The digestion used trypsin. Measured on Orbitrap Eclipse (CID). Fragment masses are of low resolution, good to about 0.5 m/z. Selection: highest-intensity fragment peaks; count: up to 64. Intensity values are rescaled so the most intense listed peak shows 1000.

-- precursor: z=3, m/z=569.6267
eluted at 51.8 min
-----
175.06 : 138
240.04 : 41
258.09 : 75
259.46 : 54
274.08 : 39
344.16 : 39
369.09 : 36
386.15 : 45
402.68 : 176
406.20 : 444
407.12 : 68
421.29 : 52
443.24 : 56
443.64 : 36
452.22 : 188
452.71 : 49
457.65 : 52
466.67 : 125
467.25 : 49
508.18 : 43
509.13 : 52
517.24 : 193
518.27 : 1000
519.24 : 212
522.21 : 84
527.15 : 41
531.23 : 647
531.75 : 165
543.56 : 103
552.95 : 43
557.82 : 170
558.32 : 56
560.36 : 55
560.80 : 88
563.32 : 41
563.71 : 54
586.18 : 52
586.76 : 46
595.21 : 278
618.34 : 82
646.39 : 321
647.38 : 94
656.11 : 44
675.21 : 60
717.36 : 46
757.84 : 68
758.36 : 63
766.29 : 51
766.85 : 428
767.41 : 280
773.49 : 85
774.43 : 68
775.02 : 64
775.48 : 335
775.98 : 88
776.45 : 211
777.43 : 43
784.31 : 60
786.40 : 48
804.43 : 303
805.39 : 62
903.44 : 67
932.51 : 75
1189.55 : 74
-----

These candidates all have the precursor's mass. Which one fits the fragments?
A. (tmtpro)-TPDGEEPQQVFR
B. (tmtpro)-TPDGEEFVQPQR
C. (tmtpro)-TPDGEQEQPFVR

The answer is C, (tmtpro)-TPDGEQEQPFVR.

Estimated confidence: very high, 99%
Explained peaks: 175.06 = y1, 274.08 = y2, 421.29 = y3, 518.27 = y4, 646.39 = y5, 775.48 = y6, 903.44 = y7, 452.22 = y7++, 517.24 = y8++, 406.20 = b1, 618.34 = b3, 804.43 = b5, 402.68 = b5++, 932.51 = b6, 466.67 = b6++, 531.23 = b7++, 1189.55 = b8, 595.21 = b8++, 717.36 = b10++, 766.85 = b11++, 443.24 = y7-H2O++, 786.40 = b5-H2O, 522.21 = b7-H2O++, 757.84 = b11-H2O++, 407.12 = b1 M+1, 519.24 = y4 M+1, 805.39 = b5 M+1